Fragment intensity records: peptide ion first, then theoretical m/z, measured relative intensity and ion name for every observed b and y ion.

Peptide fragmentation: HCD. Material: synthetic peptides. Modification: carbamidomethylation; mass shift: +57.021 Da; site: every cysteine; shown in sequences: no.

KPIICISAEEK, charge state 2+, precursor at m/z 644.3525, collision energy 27
147.113 26 y1
226.155 25 b2
276.155 44 y2
339.239 26 b3
405.198 5 y3
452.323 25 b4
475.237 2 y8^2+
476.235 6 y4
506.778 2 b9^2+
531.779 1 y9^2+
563.267 19 y5
571.300 4 b10^2+
580.305 100 y10^2+
612.354 7 b5
676.351 14 y6
725.438 11 b6
812.470 5 b7
836.382 46 y7
883.507 8 b8
949.466 58 y8
1012.550 39 b9
1062.550 39 y9
1141.592 22 b10
1159.603 82 y10

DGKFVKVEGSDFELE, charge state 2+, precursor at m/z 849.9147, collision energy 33
148.060 58 y1
173.056 2 b2
261.145 100 y2
301.151 29 b3
448.219 62 b4
452.250 2 b8^2+
524.277 9 b10^2+
547.287 80 b5
581.791 47 b11^2+
655.325 12 b12^2+
675.382 16 b6
719.846 23 b13^2+
774.451 20 b7
776.388 4 b14^2+
792.401 1 y14^2+
903.493 16 b8
925.379 1 y8
960.515 5 b9
1047.547 8 b10
1152.542 7 y10
1162.574 19 b11
1251.610 6 y11
1309.642 14 b12
1398.679 4 y12
1438.685 30 b13

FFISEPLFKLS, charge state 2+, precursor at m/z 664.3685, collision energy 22
219.134 16 y2
295.144 100 b2
347.229 27 y3
408.228 28 b3
494.297 13 y4
517.300 17 y9^2+
555.305 17 b9^2+
611.847 36 b10^2+
624.303 30 b5
704.434 89 y6
833.477 17 y7
920.509 77 y8
981.508 17 b8
1033.593 83 y9
1109.603 31 b9

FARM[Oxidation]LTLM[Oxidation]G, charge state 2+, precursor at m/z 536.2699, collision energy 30
219.113 9 b2
223.075 100 y2
336.159 20 y3
368.694 15 b6^2+
375.214 7 b3
425.236 20 b7^2+
437.206 5 y4
498.754 13 b8^2+
522.249 5 b4
635.333 17 b5
736.381 43 b6
849.465 92 b7
853.427 5 y7

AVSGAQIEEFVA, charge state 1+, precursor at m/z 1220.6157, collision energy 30
171.113 9 b2
258.145 13 b3
315.166 15 b4
386.203 52 b5
514.262 100 b6
627.346 68 b7
756.389 35 b8
885.431 51 b9
1032.500 32 b10
1131.568 5 b11

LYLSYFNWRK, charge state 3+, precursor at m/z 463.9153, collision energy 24
147.113 1 y1
277.155 15 b2
375.706 3 y5^2+
457.238 13 y6^2+
489.293 2 y3
500.754 33 y7^2+
557.296 100 y8^2+
603.336 6 y4
638.827 40 y9^2+
750.405 8 y5
913.468 5 y6
1000.500 8 y7

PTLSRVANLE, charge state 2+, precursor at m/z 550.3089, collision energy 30
148.060 32 y1
199.108 51 b2
261.145 33 y2
278.166 4 b5^2+
312.192 3 b3
363.219 9 b7^2+
375.187 6 y3
420.240 93 b8^2+
446.225 3 y4
476.782 28 b9^2+
555.325 7 b5
654.393 8 b6
701.394 10 y6
725.430 24 b7
788.426 51 y7
839.473 79 b8
901.510 100 y8
952.557 18 b9
1002.558 82 y9